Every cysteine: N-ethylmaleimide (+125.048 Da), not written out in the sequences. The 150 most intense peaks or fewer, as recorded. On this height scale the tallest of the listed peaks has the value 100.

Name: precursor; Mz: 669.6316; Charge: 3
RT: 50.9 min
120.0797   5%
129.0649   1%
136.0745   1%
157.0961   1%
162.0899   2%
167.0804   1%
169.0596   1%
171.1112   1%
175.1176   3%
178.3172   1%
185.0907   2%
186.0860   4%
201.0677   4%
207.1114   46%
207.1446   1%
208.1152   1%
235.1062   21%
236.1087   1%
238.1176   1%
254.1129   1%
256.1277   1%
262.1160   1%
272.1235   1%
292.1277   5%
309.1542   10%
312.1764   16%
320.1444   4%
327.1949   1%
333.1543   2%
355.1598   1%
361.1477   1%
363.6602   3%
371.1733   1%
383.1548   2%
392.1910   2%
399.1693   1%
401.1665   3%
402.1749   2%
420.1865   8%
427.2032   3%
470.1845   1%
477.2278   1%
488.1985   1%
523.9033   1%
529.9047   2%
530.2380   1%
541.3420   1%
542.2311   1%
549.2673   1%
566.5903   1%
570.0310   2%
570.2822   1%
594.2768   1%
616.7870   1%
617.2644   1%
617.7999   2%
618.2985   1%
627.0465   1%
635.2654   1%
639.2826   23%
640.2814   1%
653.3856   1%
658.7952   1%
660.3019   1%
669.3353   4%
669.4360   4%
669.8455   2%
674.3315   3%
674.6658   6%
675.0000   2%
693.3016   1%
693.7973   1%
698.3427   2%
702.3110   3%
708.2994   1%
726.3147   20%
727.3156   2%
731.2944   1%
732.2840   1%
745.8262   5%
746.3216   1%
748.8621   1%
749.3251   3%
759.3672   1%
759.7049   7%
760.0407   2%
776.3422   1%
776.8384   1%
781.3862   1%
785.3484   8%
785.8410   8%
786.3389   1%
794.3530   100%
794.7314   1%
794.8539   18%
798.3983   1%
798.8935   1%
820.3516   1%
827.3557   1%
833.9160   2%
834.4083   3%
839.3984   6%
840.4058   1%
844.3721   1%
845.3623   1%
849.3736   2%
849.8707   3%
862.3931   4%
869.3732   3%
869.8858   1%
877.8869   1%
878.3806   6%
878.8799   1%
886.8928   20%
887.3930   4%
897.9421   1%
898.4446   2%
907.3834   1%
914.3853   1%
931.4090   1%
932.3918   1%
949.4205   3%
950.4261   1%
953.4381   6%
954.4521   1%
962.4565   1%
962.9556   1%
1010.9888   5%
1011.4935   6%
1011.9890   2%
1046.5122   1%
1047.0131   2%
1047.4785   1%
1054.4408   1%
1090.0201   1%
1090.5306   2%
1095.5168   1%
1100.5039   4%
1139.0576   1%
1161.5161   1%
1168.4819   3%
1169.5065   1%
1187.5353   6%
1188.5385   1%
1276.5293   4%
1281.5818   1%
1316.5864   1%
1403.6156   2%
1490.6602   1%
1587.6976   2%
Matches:
1. SFGQPSSESFNLSPDDHR [almost certain]
Elemental formula: C85H123N25O32
Matched intensity: 71%
Cleavages seen: 16 of 17
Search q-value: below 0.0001
Protein's organism: Rhodotorula toruloides
Neutral mass: 2005.873 Da
Peptide ends: one end was not made by the enzyme
Fragment matches: 120.0797 (imm. F), 157.0961 (int PS-CO), 167.0804 (int PS-H2O), 175.1176 (y1), 185.0907 (int PS), 186.0860 (int GQ), 207.1114 (a2), 208.1152 (a2 isotope), 235.1062 (b2), 236.1087 (b2 isotope), 254.1129 (int PSS-H2O), 262.1160 (int FN), 272.1235 (int PSS), 292.1277 (b3), 312.1764 (y2), 320.1444 (y5++), 333.1543 (int FGQ), 363.6602 (y6++), 392.1910 (a4), 401.1665 (int PSSE), 402.1749 (b4-H2O), 420.1865 (b4), 427.2032 (y3), 477.2278 (y8++), 488.1985 (int PSSES), 542.2311 (y4), 594.2768 (y10++), 635.2654 (int PSSESF), 639.2826 (y5), 640.2814 (y5 isotope), 658.7952 (y11++), 693.3016 (y12-H2O++), 693.7973 (y12-NH3++), 702.3110 (y12++), 708.2994 (y6-H2O), 726.3147 (y6), 727.3156 (y6 isotope), 745.8262 (y13++), 746.3216 (y13++ isotope), 785.3484 (y14-H2O++), 794.3530 (y14++), 794.8539 (y14++ isotope), 820.3516 (b8), 839.3984 (y7), 840.4058 (y7 isotope), 849.3736 (y15-H2O++), 849.8707 (y15-NH3++), 877.8869 (y16-H2O++), 878.3806 (y16-NH3++), 878.8799 (y16-NH3++ isotope), 886.8928 (y16++), 887.3930 (y16++ isotope), 907.3834 (b9), 953.4381 (y8), 1054.4408 (b10), 1100.5039 (y9), 1168.4819 (b11), 1187.5353 (y10), 1188.5385 (y10 isotope), 1316.5864 (y11), 1403.6156 (y12), 1587.6976 (y14)

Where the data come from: The study covers Yarrowia lipolytica and Rhodotorula toruloides. Conditions of this sample: strain: IFO0880; material: cells; method: label-free data-dependent acquisition, Orbitrap Fusion Lumos. For digestion, trypsin was used. The fragmentation method was HCD.